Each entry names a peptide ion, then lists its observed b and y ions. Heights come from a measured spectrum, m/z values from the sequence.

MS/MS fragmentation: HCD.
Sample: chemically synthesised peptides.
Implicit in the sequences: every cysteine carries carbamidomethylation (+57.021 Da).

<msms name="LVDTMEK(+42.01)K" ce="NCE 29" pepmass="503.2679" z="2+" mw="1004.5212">
<mass_to_charge>147.113 213.160 317.218 328.187 429.234 446.261 577.301 678.349 793.376 892.444</mass_to_charge>
<rel_int>20 210 140 50 10 60 80 180 1000 150</rel_int>
<label>"y(1)" "b(2)" "y(2)" "b(3)" "b(4)" "y(3)" "y(4)" "y(5)" "y(6)" "y(7)"</label>
</msms>

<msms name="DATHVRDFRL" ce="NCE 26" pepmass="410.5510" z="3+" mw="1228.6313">
<mass_to_charge>132.102 187.071 288.119 353.703 398.191 403.238 435.271 471.767 522.291 550.298 557.809 680.347</mass_to_charge>
<rel_int>50 130 10 70 10 190 220 400 1000 40 130 20</rel_int>
<label>"y(1)" "b(2)" "b(3)" "y(5)++" "b(7)++" "y(6)++" "y(3)" "y(7)++" "y(8)++" "y(4)" "y(9)++" "b(6)"</label>
</msms>

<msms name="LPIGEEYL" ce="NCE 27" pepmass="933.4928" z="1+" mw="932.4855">
<mass_to_charge>211.144 295.165 324.228 381.250 510.292 639.335 802.398 820.409</mass_to_charge>
<rel_int>520 210 370 350 490 920 930 1000</rel_int>
<label>"b(2)" "y(2)" "b(3)" "b(4)" "b(5)" "b(6)" "b(7)" "y(7)"</label>
</msms>

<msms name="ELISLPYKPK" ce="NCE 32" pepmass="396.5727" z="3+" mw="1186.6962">
<mass_to_charge>147.113 243.134 244.166 268.166 316.692 356.218 372.261 373.234 416.750 443.250 535.324 632.377 745.461 832.493</mass_to_charge>
<rel_int>90 80 360 30 880 20 170 30 20 20 200 1000 40 90</rel_int>
<label>"y(1)" "b(2)" "y(2)" "y(4)++" "y(5)++" "b(3)" "y(3)" "y(6)++" "y(7)++" "b(4)" "y(4)" "y(5)" "y(6)" "y(7)"</label>
</msms>

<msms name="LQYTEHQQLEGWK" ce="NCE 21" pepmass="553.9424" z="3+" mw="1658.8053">
<mass_to_charge>147.113 242.150 390.214 405.213 513.262 519.256 577.783 628.307 709.839 773.868</mass_to_charge>
<rel_int>10 390 20 20 20 10 20 100 1000 110</rel_int>
<label>"y(1)" "b(2)" "y(3)" "b(3)" "y(8)++" "y(4)" "y(9)++" "y(10)++" "y(11)++" "y(12)++"</label>
</msms>